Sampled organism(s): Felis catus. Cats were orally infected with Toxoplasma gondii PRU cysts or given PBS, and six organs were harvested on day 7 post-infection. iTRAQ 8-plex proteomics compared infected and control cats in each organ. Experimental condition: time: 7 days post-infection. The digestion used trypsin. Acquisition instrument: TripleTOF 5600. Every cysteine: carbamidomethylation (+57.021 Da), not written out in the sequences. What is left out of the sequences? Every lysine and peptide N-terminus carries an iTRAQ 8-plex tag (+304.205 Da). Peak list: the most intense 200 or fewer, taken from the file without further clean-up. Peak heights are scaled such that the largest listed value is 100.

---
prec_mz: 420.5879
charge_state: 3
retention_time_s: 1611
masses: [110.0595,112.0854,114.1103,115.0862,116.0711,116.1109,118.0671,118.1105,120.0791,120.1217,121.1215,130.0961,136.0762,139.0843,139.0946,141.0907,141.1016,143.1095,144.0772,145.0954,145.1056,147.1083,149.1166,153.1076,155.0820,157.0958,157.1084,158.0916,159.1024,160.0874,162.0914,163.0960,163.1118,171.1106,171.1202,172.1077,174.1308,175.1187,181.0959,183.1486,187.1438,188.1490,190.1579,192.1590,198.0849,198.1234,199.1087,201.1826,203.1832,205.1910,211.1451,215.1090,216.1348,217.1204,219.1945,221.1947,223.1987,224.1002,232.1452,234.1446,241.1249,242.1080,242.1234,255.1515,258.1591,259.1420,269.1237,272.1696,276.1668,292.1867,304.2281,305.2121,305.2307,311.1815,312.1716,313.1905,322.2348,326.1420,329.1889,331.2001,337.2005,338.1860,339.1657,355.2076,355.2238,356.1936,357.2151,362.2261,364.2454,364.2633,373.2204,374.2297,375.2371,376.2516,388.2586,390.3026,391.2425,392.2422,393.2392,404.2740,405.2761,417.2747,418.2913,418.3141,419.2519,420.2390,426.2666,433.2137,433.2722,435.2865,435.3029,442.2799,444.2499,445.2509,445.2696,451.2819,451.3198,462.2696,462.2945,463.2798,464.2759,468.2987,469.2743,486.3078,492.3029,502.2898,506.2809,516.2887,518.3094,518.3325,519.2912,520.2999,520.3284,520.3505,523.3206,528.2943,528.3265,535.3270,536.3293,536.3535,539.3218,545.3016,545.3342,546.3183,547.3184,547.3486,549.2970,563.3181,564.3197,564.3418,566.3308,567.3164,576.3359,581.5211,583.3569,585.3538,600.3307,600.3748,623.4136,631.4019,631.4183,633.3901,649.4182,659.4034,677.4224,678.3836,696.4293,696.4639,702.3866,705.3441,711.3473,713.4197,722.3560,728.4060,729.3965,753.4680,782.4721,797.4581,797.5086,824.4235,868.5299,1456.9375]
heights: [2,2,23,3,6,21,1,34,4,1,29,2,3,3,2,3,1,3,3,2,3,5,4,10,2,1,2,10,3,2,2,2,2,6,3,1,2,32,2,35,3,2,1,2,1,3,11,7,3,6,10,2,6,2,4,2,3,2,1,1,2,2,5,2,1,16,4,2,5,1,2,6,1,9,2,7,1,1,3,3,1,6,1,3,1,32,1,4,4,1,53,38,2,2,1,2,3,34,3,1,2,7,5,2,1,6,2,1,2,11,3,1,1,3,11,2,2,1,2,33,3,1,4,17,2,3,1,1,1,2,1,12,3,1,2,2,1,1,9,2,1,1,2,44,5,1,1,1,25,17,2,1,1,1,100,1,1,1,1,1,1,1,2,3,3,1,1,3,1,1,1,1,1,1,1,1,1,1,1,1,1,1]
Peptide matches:
- SATLPLPTR, probability 99%
Modifications: only the fixed ones
Theoretical neutral mass: 1258.7552 Da
Precursor mass error: -10.6 ppm
Matched intensity: 63%
Backbone bonds with an ion: 8 of 8
From protein: Sorbin and SH3 domain containing 1 (SORBS1, A0ABI7WUS8)
Order not fixed by the main ion series: none
Ions assigned: Imm-R-17 112.0854 | tag reporter 114.1103 | tag reporter 116.1109 | tag reporter 118.1105 | tag reporter 120.1217 | tag reporter 121.1215 | y1-18 157.1084 | y1-17 158.0916 | y1 175.1187 | internal PT-18 181.0959 | internal LP-28 183.1486 | internal PT 199.1087 | internal LP 211.1451 | y2-18 258.1591 | y2-17 259.1420 | y2 276.1668 | y5^2 292.1867 | tag ion 305.2121 | y3-18 355.2076 | y3-17 356.1936 | a1 364.2454 | y3 373.2204 | b1 392.2422 | a2 435.2865 | b2-18 445.2696 | b2 463.2798 | y4-18 468.2987 | y4-17 469.2743 | y4 486.3078 | a3 536.3293 | b3-18 546.3183 | b3-18 isotope 547.3184 | b3 564.3197 | y5-17 566.3308 | y5 583.3569 | a4 649.4182 | b4-18 659.4034 | b4 677.4224 | y6 696.4293 | y8 868.5299